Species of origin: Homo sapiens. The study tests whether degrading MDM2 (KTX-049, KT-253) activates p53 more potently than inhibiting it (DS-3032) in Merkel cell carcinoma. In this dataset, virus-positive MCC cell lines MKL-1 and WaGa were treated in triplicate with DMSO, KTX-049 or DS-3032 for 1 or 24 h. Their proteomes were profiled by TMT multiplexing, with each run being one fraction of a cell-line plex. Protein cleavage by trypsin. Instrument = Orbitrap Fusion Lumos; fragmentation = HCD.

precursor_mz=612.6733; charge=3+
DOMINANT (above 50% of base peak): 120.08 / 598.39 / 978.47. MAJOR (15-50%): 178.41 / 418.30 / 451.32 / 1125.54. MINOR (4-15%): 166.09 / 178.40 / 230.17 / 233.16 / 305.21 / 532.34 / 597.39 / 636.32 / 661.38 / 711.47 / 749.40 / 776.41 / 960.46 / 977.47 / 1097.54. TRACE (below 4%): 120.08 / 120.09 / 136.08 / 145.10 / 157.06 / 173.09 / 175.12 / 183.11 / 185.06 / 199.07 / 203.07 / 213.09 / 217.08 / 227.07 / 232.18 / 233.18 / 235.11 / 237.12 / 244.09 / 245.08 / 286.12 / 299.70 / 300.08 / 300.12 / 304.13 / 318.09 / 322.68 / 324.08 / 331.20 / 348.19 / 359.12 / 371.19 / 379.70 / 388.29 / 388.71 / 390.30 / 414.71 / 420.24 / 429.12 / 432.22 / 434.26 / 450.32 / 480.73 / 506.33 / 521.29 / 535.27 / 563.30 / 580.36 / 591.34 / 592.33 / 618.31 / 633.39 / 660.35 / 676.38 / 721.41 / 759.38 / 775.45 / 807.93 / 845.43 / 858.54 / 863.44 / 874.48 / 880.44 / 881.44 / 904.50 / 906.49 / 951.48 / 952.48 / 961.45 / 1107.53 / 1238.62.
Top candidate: [TMTpro]-LNEDSDFIFK[TMTpro] [99%]
Elemental formula: C72[13C]14H132N14[15N]4O25
Intensity explained: 72%
Bonds covered: 9 of 9
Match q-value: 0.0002
Protein match: Isoform MEFA of Myocyte-specific enhancer factor 2A (MEF2A, Q02078-2)
Neutral mass: 1834.998 Da
Stretches of unproven order: none
Peak assignments: y1 = 451.32 | y2 = 598.39 | y2++ = 299.70 | y3 = 711.47 | y4 = 858.54 | b1 = 418.30 | b2 = 532.34 | b3 = 661.38 | b4 = 776.41 | b5 = 863.44 | b6 = 978.47 | b7 = 1125.54 | b8 = 1238.62 | b4-NH3 = 759.38 | b5-H2O = 845.43 | b6-H2O = 960.46 | b6-NH3 = 961.45 | b7-H2O = 1107.53 | a1 = 390.30 | a3 = 633.39 | a7 = 1097.54 | int(DS-H2O) = 185.06 | int(DS) = 203.07 | int(ED-CO) = 217.08 | int(ED-H2O) = 227.07 | int(NE) = 244.09 | int(ED) = 245.08 | int(DSD-H2O) = 300.08 | int(DSD) = 318.09 | int(NED) = 359.12 | imm. F = 120.08 | tag ion = 305.21